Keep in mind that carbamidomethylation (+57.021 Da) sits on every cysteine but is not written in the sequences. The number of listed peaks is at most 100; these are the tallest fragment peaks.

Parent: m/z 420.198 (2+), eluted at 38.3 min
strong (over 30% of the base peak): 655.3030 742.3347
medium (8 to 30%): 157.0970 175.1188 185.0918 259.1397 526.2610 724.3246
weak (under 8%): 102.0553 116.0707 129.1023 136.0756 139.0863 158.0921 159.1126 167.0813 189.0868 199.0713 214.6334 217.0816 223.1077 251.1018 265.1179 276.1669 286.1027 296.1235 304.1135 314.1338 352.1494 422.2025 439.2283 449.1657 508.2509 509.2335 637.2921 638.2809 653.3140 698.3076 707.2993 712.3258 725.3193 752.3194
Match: PSESYTR
Est. probability: 99%
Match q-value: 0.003
Observed mass: 838.381 Da
What each peak is: y1 at 175.1188; y2 at 276.1669; y3 at 439.2283; y4 at 526.2610; y5 at 655.3030; y6 at 742.3347; b2 at 185.0918; b3 at 314.1338; y1-NH3 at 158.0921; y2-NH3 at 259.1397; y3-NH3 at 422.2025; y4-H2O at 508.2509; y4-NH3 at 509.2335; y5-H2O at 637.2921; y5-NH3 at 638.2809; y6-H2O at 724.3246; b2-H2O at 167.0813; b3-H2O at 296.1235; a2 at 157.0970; int(SE-CO) at 189.0868; int(SE-H2O) at 199.0713; int(SE) at 217.0816; int(SY-CO) at 223.1077; int(SY) at 251.1018; int(YT) at 265.1179; int(SES-H2O) at 286.1027; int(SES) at 304.1135; int(SYT) at 352.1494; imm E at 102.0553; imm Y at 136.0756

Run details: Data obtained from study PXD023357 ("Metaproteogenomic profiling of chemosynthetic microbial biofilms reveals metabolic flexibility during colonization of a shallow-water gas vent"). Sample conditions: organism: microbial mat metagenome (Epsilon- and Gammaproteobacteria); material: filamentous microbial biofilm; setting: shallow-water marine gas vent, about 3 m depth; extract: total protein, Laemmli buffer and urea, in-gel trypsin digest; method: label-free nanoLC-MS/MS, C18, Q Exactive HF, data-dependent acquisition. enzyme=trypsin.